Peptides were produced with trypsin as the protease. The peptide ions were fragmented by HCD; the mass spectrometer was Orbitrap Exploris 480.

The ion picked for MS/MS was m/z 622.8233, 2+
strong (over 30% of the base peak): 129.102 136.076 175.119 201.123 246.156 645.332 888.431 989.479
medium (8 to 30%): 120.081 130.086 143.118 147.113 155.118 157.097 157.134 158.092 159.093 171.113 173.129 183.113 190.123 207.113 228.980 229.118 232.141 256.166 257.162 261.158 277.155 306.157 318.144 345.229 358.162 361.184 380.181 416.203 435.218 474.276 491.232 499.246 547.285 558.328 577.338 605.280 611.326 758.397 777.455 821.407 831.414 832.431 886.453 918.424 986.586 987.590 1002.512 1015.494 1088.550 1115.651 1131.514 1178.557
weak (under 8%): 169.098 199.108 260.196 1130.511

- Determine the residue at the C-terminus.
  R = arginine.

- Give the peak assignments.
  175.119 -> y1 | 232.141 -> y2 | 361.184 -> y3 | 645.332 -> y6 | 831.414 -> y7 | 888.431 -> y8 | 989.479 -> y9 | 1088.550 -> y10 | 157.097 -> b2 | 256.166 -> b3 | 158.092 -> y1-NH3 | 129.102 -> a2 | 159.093 -> W immonium

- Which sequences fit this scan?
  GVVTGWGQVEGR
Confidence in the match: 99%

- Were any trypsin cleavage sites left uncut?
  Missed sites: 0.

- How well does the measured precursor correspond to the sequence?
  The calculated m/z equals 622.8227; accordingly, the error equals +0.9 ppm.

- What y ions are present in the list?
  y1, y2, y3, y6, y7, y8, y9 and y10.